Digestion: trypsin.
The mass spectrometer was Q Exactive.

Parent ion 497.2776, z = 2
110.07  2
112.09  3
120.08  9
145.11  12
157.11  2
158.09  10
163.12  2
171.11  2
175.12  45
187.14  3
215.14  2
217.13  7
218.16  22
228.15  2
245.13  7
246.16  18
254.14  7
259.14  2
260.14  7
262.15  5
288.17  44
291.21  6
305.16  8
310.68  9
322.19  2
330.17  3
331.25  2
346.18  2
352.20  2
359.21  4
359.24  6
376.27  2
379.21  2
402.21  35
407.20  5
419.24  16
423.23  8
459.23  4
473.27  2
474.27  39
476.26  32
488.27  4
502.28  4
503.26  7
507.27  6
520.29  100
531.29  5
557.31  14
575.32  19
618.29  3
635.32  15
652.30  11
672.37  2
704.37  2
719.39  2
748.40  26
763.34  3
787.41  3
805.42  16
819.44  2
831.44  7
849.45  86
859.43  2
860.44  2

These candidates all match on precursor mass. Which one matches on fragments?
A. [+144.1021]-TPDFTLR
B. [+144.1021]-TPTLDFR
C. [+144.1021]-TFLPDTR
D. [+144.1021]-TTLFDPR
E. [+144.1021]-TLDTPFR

[+144.1021]-TLDTPFR, listed as E.

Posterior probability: 0.99
Assignments:
ion	m/z
imm R-NH3	112.09
imm F	120.08
cleaved tag	145.11
y1-H2O	157.11
y1-NH3	158.09
y1	175.12
internal PF-CO	217.13
a1	218.16
internal PF	245.13
b1	246.16
y2-NH3	305.16
y2	322.19
internal LDT	330.17
a2	331.25
internal TPF	346.18
b2	359.24
y3-NH3	402.21
y3	419.24
b3	474.27
precursor-H2O(2+)	488.27
y4-H2O	502.28
y4-NH3	503.26
y4	520.29
b4-H2O	557.31
b4	575.32
y5-NH3	618.29
y5	635.32
b5	672.37
y6	748.40
b6	819.44